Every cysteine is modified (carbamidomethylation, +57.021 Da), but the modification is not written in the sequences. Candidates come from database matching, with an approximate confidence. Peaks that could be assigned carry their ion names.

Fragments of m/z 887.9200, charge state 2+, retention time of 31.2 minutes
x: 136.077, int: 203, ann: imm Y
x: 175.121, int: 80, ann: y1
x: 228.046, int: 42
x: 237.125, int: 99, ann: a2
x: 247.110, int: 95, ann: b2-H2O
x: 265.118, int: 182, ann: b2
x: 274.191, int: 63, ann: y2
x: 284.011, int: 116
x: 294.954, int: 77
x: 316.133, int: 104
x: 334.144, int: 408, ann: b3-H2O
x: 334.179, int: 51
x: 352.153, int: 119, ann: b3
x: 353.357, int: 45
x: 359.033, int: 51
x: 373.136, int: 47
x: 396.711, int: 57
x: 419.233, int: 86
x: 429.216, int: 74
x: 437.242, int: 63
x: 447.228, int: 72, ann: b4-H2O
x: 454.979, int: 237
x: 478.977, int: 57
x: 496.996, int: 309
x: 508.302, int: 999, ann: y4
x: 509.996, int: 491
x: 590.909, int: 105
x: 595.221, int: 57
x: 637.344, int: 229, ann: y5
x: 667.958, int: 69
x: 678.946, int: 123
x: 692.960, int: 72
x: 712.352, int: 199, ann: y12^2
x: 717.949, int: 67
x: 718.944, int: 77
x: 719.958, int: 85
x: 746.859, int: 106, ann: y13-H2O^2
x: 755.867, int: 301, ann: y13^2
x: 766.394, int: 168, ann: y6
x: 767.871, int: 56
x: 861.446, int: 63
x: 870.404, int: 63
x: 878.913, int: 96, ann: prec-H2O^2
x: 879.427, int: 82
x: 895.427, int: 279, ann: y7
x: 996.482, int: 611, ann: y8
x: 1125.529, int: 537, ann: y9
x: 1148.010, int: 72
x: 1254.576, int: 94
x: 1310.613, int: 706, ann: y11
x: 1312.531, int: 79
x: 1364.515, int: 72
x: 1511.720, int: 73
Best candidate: YTSLGQETEEEPHVR (confidence 0.99)
Modifications: none
Formula: C75H115N21O29
Mass error: +4.8 ppm
Backbone bonds with an ion: 11 of 14
Precursor neutral mass: 1773.825 Da
Order taken from the database: Y1-T2, G5-Q6, P12-H13

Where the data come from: The biological material was derived from Homo sapiens. The data were collected using HCD fragmentation.